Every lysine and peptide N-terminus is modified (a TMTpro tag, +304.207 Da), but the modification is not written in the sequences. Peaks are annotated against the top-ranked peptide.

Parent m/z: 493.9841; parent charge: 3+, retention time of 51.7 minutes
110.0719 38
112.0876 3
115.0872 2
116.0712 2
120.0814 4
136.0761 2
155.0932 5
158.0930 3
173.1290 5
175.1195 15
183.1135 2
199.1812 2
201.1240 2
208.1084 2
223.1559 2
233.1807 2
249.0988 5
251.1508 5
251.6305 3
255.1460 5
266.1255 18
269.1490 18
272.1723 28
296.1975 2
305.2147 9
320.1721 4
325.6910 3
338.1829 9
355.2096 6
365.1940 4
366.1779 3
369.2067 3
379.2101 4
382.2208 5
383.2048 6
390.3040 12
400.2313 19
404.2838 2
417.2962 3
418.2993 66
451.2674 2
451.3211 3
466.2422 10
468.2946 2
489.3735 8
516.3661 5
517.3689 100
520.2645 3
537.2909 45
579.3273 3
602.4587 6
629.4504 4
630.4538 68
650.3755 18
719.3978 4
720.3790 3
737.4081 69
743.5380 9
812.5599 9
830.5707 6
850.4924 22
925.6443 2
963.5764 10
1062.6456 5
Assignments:
517.3689: b2
737.4081: y6
630.4538: b3
418.2993: b1
537.2909: y4
110.0719: immonium H
272.1723: y2
850.4924: y7
400.2313: y3
269.1490: y4^2+
266.1255: int. HQ
650.3755: y5
175.1195: y1
390.3040: a1
466.2422: int. SLHQ
963.5764: y8
305.2147: tag ion
812.5599: b5-H2O
338.1829: int. SLH
743.5380: b4
489.3735: a2
830.5707: b5
383.2048: y3-NH3
602.4587: a3
1062.6456: y9
173.1290: int. IS-CO
251.1508: int. LH
382.2208: y3-H2O
255.1460: y2-NH3
379.2101: int. LHQ
320.1721: int. SLH-H2O
719.3978: y6-H2O
520.2645: y4-NH3
369.2067: y6^2+
158.0930: y1-NH3
720.3790: y6-NH3
112.0876: immonium R-NH3
325.6910: y5^2+
201.1240: int. IS
183.1135: int. IS-H2O
925.6443: b6-H2O
451.2674: int. ISLH
223.1559: int. LH-CO
Best hit: LVLISLHQPR (confident)
Modifications: only the fixed ones
Chemical formula: C62[13C]7H119N17[15N]2O16
Calculated mass: 1478.9258 Da
Mass error: +3.2 ppm
Matched intensity: 91%
Protein match: ATP-binding cassette sub-family G member 8 (Abcg8, Q9DBM0)
Species: Mus musculus

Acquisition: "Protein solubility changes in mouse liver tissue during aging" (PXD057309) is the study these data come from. Taxon: Mus musculus. Recorded for this sample: run type: fraction series; material: liver; fraction: 22. The digestion used trypsin. The mass spectrometer used was Orbitrap Exploris 480, with HCD as the fragmentation method.